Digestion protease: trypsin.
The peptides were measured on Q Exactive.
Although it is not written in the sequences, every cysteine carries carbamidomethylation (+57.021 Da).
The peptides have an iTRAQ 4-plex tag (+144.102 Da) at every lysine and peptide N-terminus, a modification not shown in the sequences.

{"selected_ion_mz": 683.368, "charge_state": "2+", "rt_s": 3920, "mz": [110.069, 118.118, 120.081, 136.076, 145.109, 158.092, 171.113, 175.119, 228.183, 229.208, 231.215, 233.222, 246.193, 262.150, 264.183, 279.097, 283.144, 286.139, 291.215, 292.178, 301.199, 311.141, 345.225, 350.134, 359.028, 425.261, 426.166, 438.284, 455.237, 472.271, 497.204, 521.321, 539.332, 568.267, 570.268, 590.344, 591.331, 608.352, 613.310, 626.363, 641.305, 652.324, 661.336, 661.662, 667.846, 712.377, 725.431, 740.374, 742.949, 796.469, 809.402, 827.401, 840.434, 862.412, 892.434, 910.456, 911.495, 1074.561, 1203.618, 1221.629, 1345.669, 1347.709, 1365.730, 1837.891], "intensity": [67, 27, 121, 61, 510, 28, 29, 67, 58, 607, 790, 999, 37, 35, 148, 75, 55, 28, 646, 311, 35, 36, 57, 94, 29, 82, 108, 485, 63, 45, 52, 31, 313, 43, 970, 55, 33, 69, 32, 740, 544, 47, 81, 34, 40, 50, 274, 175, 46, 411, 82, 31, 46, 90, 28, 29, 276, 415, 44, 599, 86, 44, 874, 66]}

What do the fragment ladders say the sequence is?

From precursor m/z 683.368 and charge 2+, the neutral mass comes to 1364.721 Da.

Beginning at water plus a proton (19.018), read the y ions from the C-terminus:
y1 291.215: +272.197 = K(+144.10)
y2 438.284: +147.069 = F
y3 539.332: +101.048 = T
y4 626.363: +87.031 = S
y5 725.431: +99.068 = V
y6 796.469: +71.038 = A
y7 911.495: +115.026 = D
y8 1074.561: +163.066 = Y
From the last y ion up to MH+: 291.17 = F with the terminal +144.10

b ions: N-terminus first, starting mass one proton (1.007):
b1 292.178: +291.171 = F with the terminal +144.10
b2 455.237: +163.059 = Y
b3 570.268: +115.031 = D
b4 641.305: +71.037 = A
b5 740.374: +99.069 = V
b6 827.401: +87.027 = S
Last b ion to MH+ minus water: 520.32 = a gap, left open

It matches FYDAVSTFK, which is 1364.722 Da by calculation.

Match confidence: 0.99
Ions assigned: y1 (291.215); y2 (438.284); y3 (539.332); y4 (626.363); y5 (725.431); y6 (796.469); y7 (911.495); y8 (1074.561); b1 (292.178); b2 (455.237); b3 (570.268); b4 (641.305); b5 (740.374); b6 (827.401); y3-H2O (521.321); y4-H2O (608.352); b6-H2O (809.402); a1 (264.183); a4 (613.310); a5 (712.377); prec (1365.730); AV internal (171.113); YD internal (279.097); DAV internal (286.139); YDA internal (350.134); imm(F) (120.081); imm(Y) (136.076); cleaved tag (145.109)